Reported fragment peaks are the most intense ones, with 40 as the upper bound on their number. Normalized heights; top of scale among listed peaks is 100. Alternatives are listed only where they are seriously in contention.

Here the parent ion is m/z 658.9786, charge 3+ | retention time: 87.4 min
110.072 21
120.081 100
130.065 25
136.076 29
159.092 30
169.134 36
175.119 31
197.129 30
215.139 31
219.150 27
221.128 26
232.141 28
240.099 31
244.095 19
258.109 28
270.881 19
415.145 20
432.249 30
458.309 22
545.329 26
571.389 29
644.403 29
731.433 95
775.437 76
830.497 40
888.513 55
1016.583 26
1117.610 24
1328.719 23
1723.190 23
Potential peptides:
  EQPDSDWSEAVC[Carbamidomethyl]LLIGR: very high
Modified residues: carbamidomethylation on C12
Monoisotopic mass: 1973.9153 Da
Precursor error: -0.7 ppm
Cleavages seen: 8 of 16
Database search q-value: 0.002
Species: Mus musculus
Assignments: 175.119 = y1; 232.141 = y2; 458.309 = y4; 571.389 = y5; 731.433 = y6; 830.497 = y7; 1117.610 = y10; 258.109 = b2; 240.099 = b2-H2O; 415.145 = int. PDSD; 159.092 = Imm-W

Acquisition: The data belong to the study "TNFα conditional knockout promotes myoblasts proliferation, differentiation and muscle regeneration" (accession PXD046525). The sample material stems from Mus musculus. Experimental condition: material: primary myoblasts; genotype: floxed control (Tnf flox); time: 2 days differentiation; extract: cytoplasmic protein fraction. Enzyme: trypsin. Instrument: Orbitrap Exploris 480, HCD.